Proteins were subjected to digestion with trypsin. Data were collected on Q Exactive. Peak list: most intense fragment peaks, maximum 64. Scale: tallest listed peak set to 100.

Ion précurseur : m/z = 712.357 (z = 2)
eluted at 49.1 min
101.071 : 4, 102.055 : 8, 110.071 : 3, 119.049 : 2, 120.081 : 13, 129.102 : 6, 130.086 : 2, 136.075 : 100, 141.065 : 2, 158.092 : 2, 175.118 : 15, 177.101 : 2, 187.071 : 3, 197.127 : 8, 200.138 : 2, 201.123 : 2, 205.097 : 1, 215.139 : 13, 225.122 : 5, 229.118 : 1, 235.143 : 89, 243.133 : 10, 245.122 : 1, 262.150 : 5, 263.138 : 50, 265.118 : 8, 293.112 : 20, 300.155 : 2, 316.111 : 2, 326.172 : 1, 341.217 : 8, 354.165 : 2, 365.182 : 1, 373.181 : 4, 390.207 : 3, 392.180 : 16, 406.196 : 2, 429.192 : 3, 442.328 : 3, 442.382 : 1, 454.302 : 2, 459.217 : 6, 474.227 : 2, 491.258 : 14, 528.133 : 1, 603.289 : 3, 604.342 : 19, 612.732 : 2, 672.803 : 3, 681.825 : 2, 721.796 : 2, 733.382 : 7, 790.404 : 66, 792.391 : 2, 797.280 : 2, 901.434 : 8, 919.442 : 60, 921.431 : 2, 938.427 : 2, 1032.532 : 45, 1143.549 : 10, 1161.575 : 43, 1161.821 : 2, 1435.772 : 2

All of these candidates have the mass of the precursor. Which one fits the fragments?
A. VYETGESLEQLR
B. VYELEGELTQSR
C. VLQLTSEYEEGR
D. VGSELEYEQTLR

(B)
Matching the b and y ions to the spectrum gives 5 for A, 12 for B, 3 for C and 1 for D.

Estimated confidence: high
Interpreted peaks: 101.071 imm(Q), 102.055 imm(E), 136.075 imm(Y), 158.092 y1-NH3, 175.118 y1, 187.071 int. EG, 197.127 int. LT-H2O, 215.139 int. LT, 225.122 int. EL-H2O, 235.143 a2, 243.133 int. EL, 245.122 y2-NH3, 262.150 y2, 263.138 b2, 265.118 int. YE-CO, 293.112 int. YE, 300.155 int. LEG, 316.111 int. EGE, 373.181 y3-NH3, 390.207 y3, 392.180 b3, 406.196 int. YEL, 474.227 y4-NH3, 491.258 y4, 604.342 y5, 733.382 y6, 790.404 y7, 901.434 y8-H2O, 919.442 y8, 1032.532 y9, 1143.549 y10-H2O, 1161.575 y10